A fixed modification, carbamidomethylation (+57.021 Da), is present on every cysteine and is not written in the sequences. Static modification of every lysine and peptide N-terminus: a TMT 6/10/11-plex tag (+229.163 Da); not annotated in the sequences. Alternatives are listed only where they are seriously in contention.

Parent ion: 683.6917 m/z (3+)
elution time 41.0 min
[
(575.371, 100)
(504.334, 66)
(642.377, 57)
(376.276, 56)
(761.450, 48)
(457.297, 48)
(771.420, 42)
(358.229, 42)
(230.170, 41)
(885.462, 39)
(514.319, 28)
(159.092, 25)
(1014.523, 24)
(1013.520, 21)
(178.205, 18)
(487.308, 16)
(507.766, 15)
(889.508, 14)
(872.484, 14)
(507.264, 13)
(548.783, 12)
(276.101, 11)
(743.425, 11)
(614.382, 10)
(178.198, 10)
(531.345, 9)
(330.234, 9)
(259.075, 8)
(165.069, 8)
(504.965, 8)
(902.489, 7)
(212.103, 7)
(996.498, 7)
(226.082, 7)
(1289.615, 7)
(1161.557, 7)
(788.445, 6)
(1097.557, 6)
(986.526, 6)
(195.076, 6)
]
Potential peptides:
#1 QVGQENQM(ox)QWAQK [99%]
Modified residues: oxidation on M8
Calculated monoisotopic mass: 2048.0515 Da
Precursor error: +0.9 ppm
Share of listed intensity explained: 82%
Bond coverage: 12 of 12
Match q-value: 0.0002
Protein match: Maleylacetoacetate isomerase (Gstz1, Q9WVL0)
Position in protein: 121-133
Order taken from the database: none
Identified fragments:
159.092  W immonium
230.170  cleaved tag
276.101  internal QM(ox)
330.234  a1
358.229  b1
376.276  y1
457.297  b2
487.308  y2-17
504.334  y2
514.319  b3
575.371  y3
614.382  a4
642.377  b4
743.425  a5
761.450  y4
771.420  b5
872.484  y5-17
885.462  b6
889.508  y5
996.498  b7-17
1013.520  b7
1014.523  b7+i

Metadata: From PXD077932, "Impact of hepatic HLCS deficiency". In terms of species, the sample is from Mus musculus. Sample details: run type: fraction series; material: liver; genotype: Hlcs floxed; time: 24 h fasted; tmt mix: eGFP-injected control and iCre-injected Hlcs liver knockout; fraction: 13. The peptides result from digestion with trypsin. How were the spectra acquired? On Orbitrap Fusion Lumos, using HCD.